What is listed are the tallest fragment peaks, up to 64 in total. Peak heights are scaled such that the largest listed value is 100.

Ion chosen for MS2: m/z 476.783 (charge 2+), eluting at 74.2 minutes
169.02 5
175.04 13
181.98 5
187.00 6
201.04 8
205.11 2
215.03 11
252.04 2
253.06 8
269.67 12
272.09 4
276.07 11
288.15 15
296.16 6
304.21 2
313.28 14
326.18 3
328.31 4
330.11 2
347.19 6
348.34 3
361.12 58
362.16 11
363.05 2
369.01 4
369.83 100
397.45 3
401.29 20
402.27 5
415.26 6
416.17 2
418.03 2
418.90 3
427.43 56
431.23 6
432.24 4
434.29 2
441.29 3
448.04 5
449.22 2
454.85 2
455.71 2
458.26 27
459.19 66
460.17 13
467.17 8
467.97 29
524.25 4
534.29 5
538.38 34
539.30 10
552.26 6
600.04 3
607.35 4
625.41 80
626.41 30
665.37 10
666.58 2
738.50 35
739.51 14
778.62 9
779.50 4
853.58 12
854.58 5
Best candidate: VDISHLLR, probability 99%
Modifications: none
Formula: C42H73N13O12
Calculated monoisotopic mass: 951.5502 Da
Intensity explained: 62%
Backbone bonds with an ion: 7 of 7
Protein match: isochorismate synthase (HNR31_002822, A0A7V9Z8J2)
Location: 164-171
Measured neutral mass: 951.551 Da
Order not fixed by the main ion series: none
Marked peaks:
169.02 5 "?"
175.04 13 "y1"
181.98 5 "?"
187.00 6 "?"
201.04 8 "?"
205.11 2 "?"
215.03 11 "b2"
252.04 2 "?"
253.06 8 "?"
269.67 12 "y4++"
272.09 4 "?"
276.07 11 "?"
288.15 15 "y2"
296.16 6 "?"
304.21 2 "?"
313.28 14 "y5++"
326.18 3 "?"
328.31 4 "b3"
330.11 2 "?"
347.19 6 "?"
348.34 3 "?"
361.12 58 "?"
362.16 11 "?"
363.05 2 "?"
369.01 4 "?"
369.83 100 "y6++"
397.45 3 "?"
401.29 20 "y3"
402.27 5 "y3 isotope"
415.26 6 "b4"
416.17 2 "b4 isotope"
418.03 2 "?"
418.90 3 "?"
427.43 56 "y7++"
431.23 6 "?"
432.24 4 "?"
434.29 2 "?"
441.29 3 "?"
448.04 5 "?"
449.22 2 "?"
454.85 2 "?"
455.71 2 "?"
458.26 27 "?"
459.19 66 "?"
460.17 13 "?"
467.17 8 "?"
467.97 29 "parent-H2O++"
524.25 4 "?"
534.29 5 "b5-H2O"
538.38 34 "y4"
539.30 10 "y4 isotope"
552.26 6 "b5"
600.04 3 "?"
607.35 4 "y5-H2O"
625.41 80 "y5"
626.41 30 "y5 isotope"
665.37 10 "b6"
666.58 2 "?"
738.50 35 "y6"
739.51 14 "y6 isotope"
778.62 9 "?"
779.50 4 "?"
853.58 12 "y7"
854.58 5 "y7 isotope"

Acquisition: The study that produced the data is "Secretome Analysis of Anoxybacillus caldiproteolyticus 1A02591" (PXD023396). This one is from Thermaerobacillus caldiproteolyticus. Conditions of this sample: strain: 1A02591; material: culture supernatant (secretome); medium: casein medium (0.3% casein, 0.2% yeast extract, artificial seawater, pH 7.5); time: 12 h growth at 55°C; extract: TCA/acetone precipitated proteins, trypsin digest; genome: JAEILW000000000. Protease used: trypsin. Measured on LTQ Orbitrap Elite (CID). Fragment masses are of low resolution, good to about 0.5 m/z.